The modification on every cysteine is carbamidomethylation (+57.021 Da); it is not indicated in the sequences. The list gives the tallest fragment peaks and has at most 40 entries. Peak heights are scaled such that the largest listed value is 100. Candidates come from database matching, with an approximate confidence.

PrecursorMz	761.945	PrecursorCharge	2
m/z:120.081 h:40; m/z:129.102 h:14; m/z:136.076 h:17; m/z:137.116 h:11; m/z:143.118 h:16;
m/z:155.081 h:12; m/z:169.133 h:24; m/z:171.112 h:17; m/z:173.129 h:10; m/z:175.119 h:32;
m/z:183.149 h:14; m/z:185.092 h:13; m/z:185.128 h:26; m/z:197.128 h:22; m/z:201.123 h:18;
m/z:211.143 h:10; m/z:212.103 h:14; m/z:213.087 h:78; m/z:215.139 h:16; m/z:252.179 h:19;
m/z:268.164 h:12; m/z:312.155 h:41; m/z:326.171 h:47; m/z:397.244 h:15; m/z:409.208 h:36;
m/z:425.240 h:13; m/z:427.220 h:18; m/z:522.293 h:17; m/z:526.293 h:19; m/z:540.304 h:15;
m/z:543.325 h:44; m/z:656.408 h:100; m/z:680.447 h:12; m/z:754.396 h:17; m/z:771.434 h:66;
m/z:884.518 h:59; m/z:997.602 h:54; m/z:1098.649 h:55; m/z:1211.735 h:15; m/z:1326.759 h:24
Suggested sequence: VPDLTLIDLPGITR
Posterior probability: 0.70
Competing matches: VPDLTIIDLPGITR - 0.30
These differ only by I and L, which have the same mass.
Assignments for the first candidate:
- 143.118: internal GI-CO
- 155.081: internal PG
- 169.133: a2
- 171.112: internal GI
- 175.119: y1
- 183.149: internal LP-CO
- 185.092: internal PD-CO
- 197.128: b2
- 211.143: internal LP
- 213.087: internal PD
- 215.139: internal LT
- 268.164: internal LPG
- 312.155: b3
- 326.171: internal PDL
- 397.244: a4
- 425.240: b4
- 427.220: internal PDLT
- 540.304: internal PDLTL
- 543.325: y5
- 656.408: y6
- 771.434: y7
- 884.518: y8
- 997.602: y9
- 1098.649: y10
- 1211.735: y11
- 1326.759: y12

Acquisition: Sample origin: Homo sapiens. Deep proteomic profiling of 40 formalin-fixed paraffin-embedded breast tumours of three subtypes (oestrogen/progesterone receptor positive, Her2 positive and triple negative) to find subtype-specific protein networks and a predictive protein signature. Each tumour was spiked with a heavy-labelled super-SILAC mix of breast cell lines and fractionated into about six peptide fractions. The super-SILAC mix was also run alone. Sample details: material: breast tumour tissue (FFPE) spiked with super-SILAC mix. Fragmentation type: HCD.